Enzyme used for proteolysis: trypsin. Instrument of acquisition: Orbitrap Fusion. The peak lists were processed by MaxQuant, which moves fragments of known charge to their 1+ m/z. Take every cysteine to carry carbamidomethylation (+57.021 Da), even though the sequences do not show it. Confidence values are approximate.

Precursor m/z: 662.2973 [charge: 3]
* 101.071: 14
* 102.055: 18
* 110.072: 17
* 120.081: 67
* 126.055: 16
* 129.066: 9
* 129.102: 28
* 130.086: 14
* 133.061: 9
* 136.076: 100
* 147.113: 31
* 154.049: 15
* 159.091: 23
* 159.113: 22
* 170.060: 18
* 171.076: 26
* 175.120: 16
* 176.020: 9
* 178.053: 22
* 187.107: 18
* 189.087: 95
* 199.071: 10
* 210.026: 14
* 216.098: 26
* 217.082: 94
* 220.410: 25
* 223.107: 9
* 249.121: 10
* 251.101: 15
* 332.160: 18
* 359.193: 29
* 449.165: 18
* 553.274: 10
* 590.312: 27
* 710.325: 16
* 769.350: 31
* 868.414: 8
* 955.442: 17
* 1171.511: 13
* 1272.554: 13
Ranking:
  SEYSVFTSESVSEGHPDK | 99%
Modifications: none
Matched intensity: 71%
Precursor neutral mass: 1983.870 Da
Assigned peaks:
102.055 → E immonium
110.072 → H immonium
120.081 → F immonium
129.102 → y1-H2O
130.086 → y1-NH3
136.076 → Y immonium
147.113 → y1
159.113 → SV-CO internal
187.107 → SV internal
189.087 → a2
199.071 → b2-H2O
217.082 → b2
223.107 → YS-CO internal
249.121 → FT internal
251.101 → YS internal
359.193 → y3
449.165 → b4-H2O
553.274 → y5
710.325 → y13^2
769.350 → y7
868.414 → y8
955.442 → y9
1171.511 → y11
1272.554 → y12